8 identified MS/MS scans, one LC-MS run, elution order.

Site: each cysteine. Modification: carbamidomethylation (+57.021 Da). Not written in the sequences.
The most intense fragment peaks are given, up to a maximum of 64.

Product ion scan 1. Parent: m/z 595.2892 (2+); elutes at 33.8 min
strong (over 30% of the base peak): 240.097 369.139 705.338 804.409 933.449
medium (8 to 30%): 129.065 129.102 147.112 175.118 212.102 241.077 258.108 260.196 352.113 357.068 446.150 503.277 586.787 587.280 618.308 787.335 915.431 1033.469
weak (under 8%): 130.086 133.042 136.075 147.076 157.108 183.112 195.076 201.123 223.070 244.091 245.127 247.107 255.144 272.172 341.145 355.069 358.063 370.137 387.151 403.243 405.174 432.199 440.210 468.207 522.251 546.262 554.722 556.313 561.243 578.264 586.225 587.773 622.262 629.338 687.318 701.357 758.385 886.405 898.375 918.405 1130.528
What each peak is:
* 175.118 = y_1 +R
* 272.172 = y_2 +P
* 432.199 = y_3 +C
* 561.243 = y_4 +E
* 787.335 = y_6 +PE
* 886.405 = y_7 +V
* 1033.469 = y_8 +F
* 403.243 = b_3 +RFV
* 629.338 = b_5 +PE
* 758.385 = b_6 +E
* 918.405 = b_7 +C
* 157.108 = y_1-H2O
* 255.144 = y_2-NH3
* 133.042 = Imm-C(cam)
Possible sequences:
- RFVPEECPR (confidence 90%)
Calculated monoisotopic mass: 1188.5710 Da | Cleavages seen: 7 of 8 | Protein: peptidylprolyl isomerase (Fkbp9, G3HMQ0) | Observed mass: 1188.564 Da

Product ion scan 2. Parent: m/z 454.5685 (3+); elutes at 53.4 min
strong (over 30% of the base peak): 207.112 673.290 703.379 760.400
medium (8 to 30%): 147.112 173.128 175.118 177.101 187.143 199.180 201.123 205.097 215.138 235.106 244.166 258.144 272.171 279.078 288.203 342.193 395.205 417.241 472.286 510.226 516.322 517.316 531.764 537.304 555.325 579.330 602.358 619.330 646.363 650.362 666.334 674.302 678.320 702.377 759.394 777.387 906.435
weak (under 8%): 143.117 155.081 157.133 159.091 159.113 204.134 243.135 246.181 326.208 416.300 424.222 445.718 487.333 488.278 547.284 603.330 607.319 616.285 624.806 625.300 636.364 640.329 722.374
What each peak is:
* 147.112 = y_1 +K
* 204.134 = y_2 +G
* 640.329 = y_6
* 531.764 = y_10(2+)
* 201.123 = b_2 +LS
* 173.128 = a_2
Possible sequences:
- LSVHGEVSTFTGK (confidence 90%)
Calculated monoisotopic mass: 1360.6987 Da | Cleavages seen: 5 of 12 | Observed mass: 1360.684 Da

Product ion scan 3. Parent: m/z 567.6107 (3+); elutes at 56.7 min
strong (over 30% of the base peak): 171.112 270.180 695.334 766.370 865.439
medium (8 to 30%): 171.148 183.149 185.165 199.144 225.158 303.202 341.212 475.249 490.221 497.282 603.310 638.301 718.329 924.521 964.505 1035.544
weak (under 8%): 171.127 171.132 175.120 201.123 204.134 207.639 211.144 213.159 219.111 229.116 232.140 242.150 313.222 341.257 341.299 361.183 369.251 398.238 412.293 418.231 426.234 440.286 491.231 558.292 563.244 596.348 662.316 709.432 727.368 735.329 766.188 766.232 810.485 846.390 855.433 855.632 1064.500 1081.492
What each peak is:
* 175.120 = y_1 +R
* 232.140 = y_2 +G
* 361.183 = y_3 +E
* 490.221 = y_4 +E
* 603.310 = y_5 +L
* 718.329 = y_6 +D
* 846.390 = y_7 +Q
* 213.159 = b_2 +LV
* 727.368 = b_6
* 855.433 = b_7 +Q
* 1081.492 = b_9-NH3
* 662.316 = b_11-NH3(2+)
* 185.165 = a_2
Possible sequences:
- LVEHFTQQDLEEGR (confidence 90%)
Calculated monoisotopic mass: 1699.8166 Da | Cleavages seen: 9 of 13 | Observed mass: 1699.810 Da

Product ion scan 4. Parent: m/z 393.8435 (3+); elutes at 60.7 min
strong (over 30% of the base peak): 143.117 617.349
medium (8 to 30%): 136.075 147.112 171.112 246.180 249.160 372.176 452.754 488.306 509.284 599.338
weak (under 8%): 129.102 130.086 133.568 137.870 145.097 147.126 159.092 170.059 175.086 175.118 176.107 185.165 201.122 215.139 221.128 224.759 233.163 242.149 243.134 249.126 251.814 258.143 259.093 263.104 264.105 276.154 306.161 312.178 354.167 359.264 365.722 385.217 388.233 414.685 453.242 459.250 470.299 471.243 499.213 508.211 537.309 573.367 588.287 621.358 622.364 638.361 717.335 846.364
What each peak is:
* 175.118 = y_1 +R
* 312.178 = y_2 +H
* 459.250 = y_3 +F
* 588.287 = y_4 +E
* 717.335 = y_5 +E
* 846.364 = y_6 +E
* 414.685 = y_6-H2O(2+)
* 508.211 = y_7-NH3(2+)
* 306.161 = a_2
* 159.092 = Imm-W
Possible sequences:
- FWEEEFHR (confidence 90%)
Calculated monoisotopic mass: 1178.5145 Da | Cleavages seen: 6 of 7 | Observed mass: 1178.509 Da

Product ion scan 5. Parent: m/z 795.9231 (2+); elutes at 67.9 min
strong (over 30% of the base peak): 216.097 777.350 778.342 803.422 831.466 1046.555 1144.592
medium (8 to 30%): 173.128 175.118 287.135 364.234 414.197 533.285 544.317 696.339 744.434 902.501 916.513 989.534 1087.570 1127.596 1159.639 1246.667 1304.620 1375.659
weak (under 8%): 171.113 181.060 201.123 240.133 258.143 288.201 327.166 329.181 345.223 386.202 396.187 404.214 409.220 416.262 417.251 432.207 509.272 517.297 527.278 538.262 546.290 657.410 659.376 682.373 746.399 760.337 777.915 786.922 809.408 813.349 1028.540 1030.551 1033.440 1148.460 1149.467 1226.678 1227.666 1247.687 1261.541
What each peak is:
* 175.118 = y_1 +R
* 345.223 = y_3 +AV
* 416.262 = y_4 +A
* 544.317 = y_5 +Q
* 744.434 = y_7 +SI
* 831.466 = y_8 +S
* 902.501 = y_9 +A
* 989.534 = y_10 +S
* 1046.555 = y_11 +G
* 1159.639 = y_12 +L
* 1246.667 = y_13 +S
* 171.113 = b_2 +LG
* 258.143 = b_3 +S
* 432.207 = b_5 +SS
* 1028.540 = y_11-H2O
* 240.133 = b_3-H2O
* 327.166 = b_4-H2O
* 414.197 = b_5-H2O
* 527.278 = b_6-H2O
* 404.214 = a_5
* 786.922 = prec-H2O(2+)
* 173.128 = internal SL-CO
* 201.123 = internal SL
* 216.097 = internal GSA
* 329.181 = internal SIQ
Possible sequences:
- LGSSSLGSASSIQAAVR (confidence 99%)
Calculated monoisotopic mass: 1589.8373 Da | Cleavages seen: 13 of 16 | Observed mass: 1589.832 Da

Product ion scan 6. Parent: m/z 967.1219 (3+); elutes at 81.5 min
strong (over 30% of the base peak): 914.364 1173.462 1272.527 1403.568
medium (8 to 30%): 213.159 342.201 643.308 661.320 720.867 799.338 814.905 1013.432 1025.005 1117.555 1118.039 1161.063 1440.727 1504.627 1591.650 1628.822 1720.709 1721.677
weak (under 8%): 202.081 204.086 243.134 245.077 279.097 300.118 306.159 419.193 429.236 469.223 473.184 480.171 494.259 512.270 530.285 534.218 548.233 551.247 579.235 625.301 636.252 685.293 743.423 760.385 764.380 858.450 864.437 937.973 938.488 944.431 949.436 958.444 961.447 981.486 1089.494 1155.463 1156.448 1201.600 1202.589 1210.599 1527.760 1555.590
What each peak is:
* 1201.600 = y_10
* 1440.727 = y_13 +PAA
* 720.867 = y_13(2+)
* 1527.760 = y_14 +S
* 764.380 = y_14(2+)
* 1628.822 = y_15 +T
* 814.905 = y_15(2+)
* 864.437 = y_16(2+) +V
* 937.973 = y_17(2+) +F
* 981.486 = y_18(2+) +S
* 1025.005 = y_19(2+) +S
* 1117.555 = y_21(2+) +GQ
* 1161.063 = y_22(2+) +S
* 1210.599 = y_23(2+) +V
* 279.097 = b_2 +YD
* 480.171 = b_4 +SN
* 579.235 = b_5 +V
* 1155.463 = b_11-NH3
* 551.247 = a_5
* 961.447 = prec-NH3(3+)
Possible sequences:
- YDSNVSGQSSFVTSPAADDIDKETLPR (confidence 90%)
Calculated monoisotopic mass: 2898.3519 Da | Cleavages seen: 12 of 26 | Protein: OCIA domain-containing protein 1 (Ociad1, G3IEB4) | Observed mass: 2898.344 Da
Likely also present: VLESTMVCVDNSEYMR, 2+, precursor 966.92. Ions: b_2 213.159, y_2 306.159, b_3 342.201, b_4 429.236, y_3 469.223, b_6 661.320, y_5 685.293, b_7 760.385, y_6 799.338, y_7 914.364, y_8 1013.432, y_9 1173.462, y_10 1272.527, y_11 1403.568, y_13 1591.650

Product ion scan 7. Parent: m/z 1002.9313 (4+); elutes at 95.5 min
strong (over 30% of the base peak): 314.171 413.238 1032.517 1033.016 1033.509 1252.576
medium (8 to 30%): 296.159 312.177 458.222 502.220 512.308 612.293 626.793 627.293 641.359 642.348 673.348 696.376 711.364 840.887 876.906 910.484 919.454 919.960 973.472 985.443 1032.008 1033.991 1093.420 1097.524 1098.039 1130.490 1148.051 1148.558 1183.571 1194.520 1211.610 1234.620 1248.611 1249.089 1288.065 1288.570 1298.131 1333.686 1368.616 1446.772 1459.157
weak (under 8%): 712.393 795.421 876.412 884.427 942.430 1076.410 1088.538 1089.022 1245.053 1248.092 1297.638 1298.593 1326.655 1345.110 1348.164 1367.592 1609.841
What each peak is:
* 312.177 = y_2 +HR
* 612.293 = y_4 +YH
* 711.364 = y_5 +V
* 1252.576 = y_10
* 626.793 = y_10(2+)
* 1367.592 = y_11 +D
* 840.887 = y_14(2+) +AEI
* 876.412 = y_15(2+) +A
* 1288.065 = y_22(2+)
* 1093.420 = b_9
* 627.293 = y_10(2+) iso1
* 876.906 = y_15(2+) iso1
* 1288.570 = y_22(2+) iso1
Possible sequences:
- GTMCMQQQQPMLSTQDFNMAAEIDPQNSDVYHHR (confidence 90%)
Calculated monoisotopic mass: 4007.7117 Da | Cleavages seen: 9 of 33 | Observed mass: 4007.696 Da

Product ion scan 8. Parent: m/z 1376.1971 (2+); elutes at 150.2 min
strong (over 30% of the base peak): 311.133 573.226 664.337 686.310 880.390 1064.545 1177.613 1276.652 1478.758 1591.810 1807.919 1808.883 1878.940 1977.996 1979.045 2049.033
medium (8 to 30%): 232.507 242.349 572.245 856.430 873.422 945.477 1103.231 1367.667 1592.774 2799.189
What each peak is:
* 664.337 = y_6
* 1064.545 = y_10
* 1177.613 = y_11 +L
* 1478.758 = y_14 +MAV
* 1807.919 = y_17 +SEI
* 1878.940 = y_18 +A
* 1977.996 = y_19 +V
* 2049.033 = y_20 +A
* 1276.652 = y_24(2+)
* 311.133 = b_3-NH3
* 572.245 = b_5-H2O
* 573.226 = b_5-NH3
* 686.310 = b_6-NH3
* 856.430 = b_8-NH3
* 1367.667 = prec-NH3(2+)
Possible sequences:
- QAQFDIAVASEIMAVLALTDSLADMK (confidence 90%)
Calculated monoisotopic mass: 2750.3871 Da | Cleavages seen: 9 of 25 | Protein: Monofunctional C1-tetrahydrofolate synthase, mitochondrial (Mthfd1l, G3GU10) | Observed mass: 2750.380 Da

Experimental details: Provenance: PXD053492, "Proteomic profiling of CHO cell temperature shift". The specimen is from Cricetulus griseus. Conditions of this sample: strain: CHO-K1 (monoclonal antibody producing); material: cells; medium: SFM-II; treatment: temperature shift to 31 °C. Protease: trypsin. Acquired on Orbitrap Eclipse with HCD.